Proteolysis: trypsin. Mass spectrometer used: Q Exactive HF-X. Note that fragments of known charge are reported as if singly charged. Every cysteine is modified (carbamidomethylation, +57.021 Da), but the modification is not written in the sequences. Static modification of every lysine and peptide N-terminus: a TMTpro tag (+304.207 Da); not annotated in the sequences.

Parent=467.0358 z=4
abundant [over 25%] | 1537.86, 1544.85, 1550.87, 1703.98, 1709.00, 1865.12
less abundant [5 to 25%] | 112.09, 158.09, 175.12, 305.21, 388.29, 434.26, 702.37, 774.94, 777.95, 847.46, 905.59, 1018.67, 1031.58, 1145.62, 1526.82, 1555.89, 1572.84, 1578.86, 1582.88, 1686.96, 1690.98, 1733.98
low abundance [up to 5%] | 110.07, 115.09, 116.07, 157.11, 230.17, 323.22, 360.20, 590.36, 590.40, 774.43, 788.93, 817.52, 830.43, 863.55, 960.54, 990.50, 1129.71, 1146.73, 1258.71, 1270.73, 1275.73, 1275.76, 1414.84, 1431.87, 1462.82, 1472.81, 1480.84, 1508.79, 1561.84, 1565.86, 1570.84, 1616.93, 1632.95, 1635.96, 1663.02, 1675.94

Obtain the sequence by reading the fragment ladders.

The precursor has m/z 467.0358 and charge 4+, which gives a neutral mass of 1864.114 Da.

Series: y; read from: C-terminus; start: water plus a proton (19.018):
y1 175.12: +156.10 = R
y(n) 905.59: +730.47 = a gap, left open
y(n) 1018.67: +113.08 = L/I
y(n) 1146.73: +128.06 = Q
y(n) 1275.76: +129.03 = E
y(n) 1431.87: +156.11 = R
Intact peptide (MH+) less the final y ion: 433.25 = E with the terminal +304.21

b series, N-terminal end first, starting from the mass of a proton (1.007):
b1 434.26: +433.25 = E with the terminal +304.21
b2 590.36: +156.10 = R
b4 847.46: +257.10 = possibly A + W, or C(+57.02) + P, or E + Q
b5 960.54: +113.08 = L/I
b6 1031.58: +71.04 = A
b7 1145.62: +114.04 = N
b8 1258.71: +113.09 = L/I
Last b ion to MH+ minus water: 588.40 = possibly K(+304.21) + R

Joining the ladders at b 1258.71 and y 175.12: 432.30 = K(+304.21)

Match: EREQLANLKR, calculated mass 1864.114 Da. The steps do not tell L from I, so the letters chosen there are not shown by the ladders.

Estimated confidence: 0.99
Ions assigned: {"y1": 175.12, "y5": 905.59, "y6": 1018.67, "y7": 1146.73, "y8": 1275.76, "y9": 1431.87, "b1": 434.26, "b2": 590.36, "b3++": 360.20, "b4": 847.46, "b5": 960.54, "b6": 1031.58, "b7": 1145.62, "b8": 1258.71, "y1-H2O": 157.11, "y1-NH3": 158.09, "y2-NH3": 590.40, "y4-NH3": 817.52, "y7-NH3": 1129.71, "y9-NH3": 1414.84, "b3-NH3": 702.37, "b4-NH3": 830.43, "prec": 1865.12, "imm(R-NH3)": 112.09, "cleaved tag": 305.21}